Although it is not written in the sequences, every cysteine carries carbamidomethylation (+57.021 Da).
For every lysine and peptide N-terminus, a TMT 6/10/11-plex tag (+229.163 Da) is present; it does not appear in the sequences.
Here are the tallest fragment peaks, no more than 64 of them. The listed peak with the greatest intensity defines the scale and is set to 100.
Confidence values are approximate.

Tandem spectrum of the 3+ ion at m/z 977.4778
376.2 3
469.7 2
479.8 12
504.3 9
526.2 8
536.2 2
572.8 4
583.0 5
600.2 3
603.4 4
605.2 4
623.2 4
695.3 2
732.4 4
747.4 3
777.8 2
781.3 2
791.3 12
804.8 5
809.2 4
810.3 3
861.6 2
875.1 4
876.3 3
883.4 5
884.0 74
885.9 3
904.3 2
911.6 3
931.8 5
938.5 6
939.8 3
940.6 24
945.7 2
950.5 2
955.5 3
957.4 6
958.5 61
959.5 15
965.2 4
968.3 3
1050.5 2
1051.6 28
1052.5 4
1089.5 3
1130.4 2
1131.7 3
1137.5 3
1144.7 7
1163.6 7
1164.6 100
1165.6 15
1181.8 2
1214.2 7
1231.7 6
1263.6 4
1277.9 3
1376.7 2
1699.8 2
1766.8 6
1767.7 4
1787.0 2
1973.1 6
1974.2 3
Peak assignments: 376.2 y1, 479.8 y6²⁺, 504.3 y2 or a3, 526.2 b7²⁺, 572.8 y7²⁺, 603.4 y3, 695.3 b4, 732.4 y4, 777.8 y10²⁺, 861.6 y5, 884.0 y12²⁺, 938.5 b6, 940.6 y13²⁺ or y6-H2O, 958.5 y6, 959.5 y6 M+1, 1051.6 b7, 1052.5 b7 M+1, 1144.7 y7, 1164.6 b8 or b17²⁺, 1214.2 b18²⁺, 1231.7 y8, 1699.8 b12, 1766.8 y12, 1767.7 y12 M+1
Leading candidate: STNYDQILPDCYSWPEEVQK (prob. 99%)
Mods: only the fixed ones
Intensity explained: 72%
Bonds covered: 13 of 19
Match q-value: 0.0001
From protein: NADP-dependent malic enzyme (Me1, P13697)
Position in protein: 546-565
Taxon: Rattus norvegicus
Observed mass: 2929.412 Da

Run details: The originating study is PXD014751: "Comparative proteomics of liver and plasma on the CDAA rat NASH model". The sample was taken from Rattus norvegicus. Protease for the digest: trypsin. Instrument: Orbitrap Fusion Lumos (fragmentation by CID). Fragment m/z values are accurate only to about 0.5.